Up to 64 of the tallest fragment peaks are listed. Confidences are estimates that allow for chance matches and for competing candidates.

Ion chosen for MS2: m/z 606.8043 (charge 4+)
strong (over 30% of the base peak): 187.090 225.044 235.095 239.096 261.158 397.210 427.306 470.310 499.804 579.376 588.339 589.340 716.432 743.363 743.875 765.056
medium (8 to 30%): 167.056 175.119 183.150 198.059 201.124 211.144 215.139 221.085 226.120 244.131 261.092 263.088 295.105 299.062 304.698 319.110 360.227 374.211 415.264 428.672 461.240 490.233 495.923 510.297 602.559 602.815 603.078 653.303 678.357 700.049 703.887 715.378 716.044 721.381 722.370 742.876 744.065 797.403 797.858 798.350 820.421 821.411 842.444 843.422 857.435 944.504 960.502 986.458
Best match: MMEIM[+15.9949]TREVQTNDLKEVVNK - 90%
Mods: oxidation on M5 | Monoisotopic mass: 2423.1859 Da | Error: +0.9 ppm | Intensity explained: 23% | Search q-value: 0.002 | Residues the ladder does not order: M5-D13, E16-V17, N19-K20
Peak labels: 235.095 a_2, 244.131 y_2-NH3, 261.158 y_2, 263.088 b_2, 360.227 y_3, 415.264 y_7++, 588.339 y_5, 602.559 prec-NH3++++, 602.815 prec-NH3++++ isotope, 678.357 y_17+++, 716.432 y_6, 721.381 y_18+++, 765.056 y_19+++, 798.350 b_13++, 960.502 y_16++

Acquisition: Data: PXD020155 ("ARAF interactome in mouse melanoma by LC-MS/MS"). The sample was sourced from Mus musculus. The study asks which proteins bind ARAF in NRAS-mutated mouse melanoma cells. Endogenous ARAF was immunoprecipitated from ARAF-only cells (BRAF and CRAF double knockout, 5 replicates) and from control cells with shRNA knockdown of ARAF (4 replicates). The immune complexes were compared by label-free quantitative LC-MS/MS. Conditions of this sample: strain: NRAS-mutated mouse melanoma cells; material: cultured melanoma cells; medium: HAM F-12 with 10% fetal bovine serum; extract: anti-ARAF immunoprecipitation, on-bead tryptic digest. Proteins were proteolysed with trypsin. Fragmentation was carried out by HCD, with Q Exactive HF-X as the instrument.